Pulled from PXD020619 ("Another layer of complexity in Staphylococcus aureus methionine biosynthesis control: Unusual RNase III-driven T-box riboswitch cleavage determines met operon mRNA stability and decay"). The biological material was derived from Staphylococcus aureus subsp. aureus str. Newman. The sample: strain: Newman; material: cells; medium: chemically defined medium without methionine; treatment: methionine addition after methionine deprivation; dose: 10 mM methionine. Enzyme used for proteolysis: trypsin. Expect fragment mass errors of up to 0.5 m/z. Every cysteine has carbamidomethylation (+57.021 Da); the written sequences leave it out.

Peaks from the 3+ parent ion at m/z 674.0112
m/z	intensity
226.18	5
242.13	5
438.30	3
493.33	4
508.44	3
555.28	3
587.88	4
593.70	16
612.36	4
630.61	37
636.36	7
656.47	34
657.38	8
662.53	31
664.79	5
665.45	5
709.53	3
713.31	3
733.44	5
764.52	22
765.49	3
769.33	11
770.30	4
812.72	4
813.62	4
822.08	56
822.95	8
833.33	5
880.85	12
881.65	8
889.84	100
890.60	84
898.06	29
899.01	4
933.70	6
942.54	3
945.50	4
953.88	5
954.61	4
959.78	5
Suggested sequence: IQK(+8.01)DTDR(+10.01)DNFLTAEEAK(+8.01), very high
Elemental formula: C66[13C]18H136N16[15N]8O32 | Calculated mass: 2019.0119 Da | Precursor error: -0.1 ppm | Precursor neutral mass: 2019.012 Da | Residues the ladder does not order: T5-D6, R7-F10, L11-T12, A13-E14
Peaks accounted for:
| m/z | ion |
|---|---|
| 889.84 | y15++ |
| 822.08 | y14++ |
| 656.47 | y6 or y11++ |
| 898.06 | b15++ |
| 764.52 | y13++ |
| 593.70 | y15+++ |
| 880.85 | y15-H2O++ |
| 769.33 | y7 |
| 933.70 | b16++ |
| 953.88 | y16++ |
| 833.33 | b14++ |
| 242.13 | b2 |
| 733.44 | b12++ |
| 226.18 | y2 |
| 770.30 | y7 M+1 |
| 493.33 | b4 |
| 709.53 | b6 |
| 555.28 | y5 |